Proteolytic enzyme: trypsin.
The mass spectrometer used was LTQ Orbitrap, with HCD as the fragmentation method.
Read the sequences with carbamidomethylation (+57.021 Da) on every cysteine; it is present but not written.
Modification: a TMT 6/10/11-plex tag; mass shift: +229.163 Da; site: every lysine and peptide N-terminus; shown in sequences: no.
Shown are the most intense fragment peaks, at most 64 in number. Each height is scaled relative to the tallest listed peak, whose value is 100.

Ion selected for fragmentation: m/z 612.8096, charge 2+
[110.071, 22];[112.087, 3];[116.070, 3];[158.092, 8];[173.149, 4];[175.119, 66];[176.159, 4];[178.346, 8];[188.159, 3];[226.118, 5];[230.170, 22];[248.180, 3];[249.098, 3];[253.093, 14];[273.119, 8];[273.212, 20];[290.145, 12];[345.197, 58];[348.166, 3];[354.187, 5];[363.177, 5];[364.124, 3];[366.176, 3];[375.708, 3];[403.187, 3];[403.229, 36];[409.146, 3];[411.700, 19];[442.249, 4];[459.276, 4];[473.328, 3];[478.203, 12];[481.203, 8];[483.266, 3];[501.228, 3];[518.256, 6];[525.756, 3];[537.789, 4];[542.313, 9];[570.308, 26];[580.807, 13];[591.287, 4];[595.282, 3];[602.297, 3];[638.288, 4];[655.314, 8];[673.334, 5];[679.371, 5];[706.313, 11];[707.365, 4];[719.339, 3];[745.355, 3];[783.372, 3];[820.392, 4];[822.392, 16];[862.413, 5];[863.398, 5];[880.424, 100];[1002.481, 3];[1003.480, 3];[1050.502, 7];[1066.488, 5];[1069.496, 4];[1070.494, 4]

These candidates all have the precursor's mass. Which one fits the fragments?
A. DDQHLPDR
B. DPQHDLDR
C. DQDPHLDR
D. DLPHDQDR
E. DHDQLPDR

B, peptide DPQHDLDR. b and y ions matched: 7 for A, 16 for B, 9 for C, 6 for D and 7 for E.

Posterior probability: 0.99
Annotation: 110.071 Imm-H; 112.087 Imm-R-NH3; 158.092 y1-NH3; 175.119 y1; 226.118 internal-PQ; 230.170 cleaved tag; 253.093 internal-HD; 273.119 y2-NH3; 290.145 y2; 345.197 b1; 354.187 b4^2; 363.177 internal-PQH; 366.176 internal-HDL; 403.187 b5-NH3^2; 403.229 y3; 411.700 b5^2; 442.249 b2; 478.203 internal-PQHD; 481.203 internal-HDLD; 501.228 y4-NH3; 518.256 y4; 525.756 b7^2; 542.313 a3; 570.308 b3; 591.287 internal-PQHDL; 638.288 y5-NH3; 655.314 y5; 679.371 a4; 706.313 internal-PQHDLD; 707.365 b4; 783.372 y6; 822.392 b5; 862.413 y7-H2O; 863.398 y7-NH3; 880.424 y7; 1050.502 b7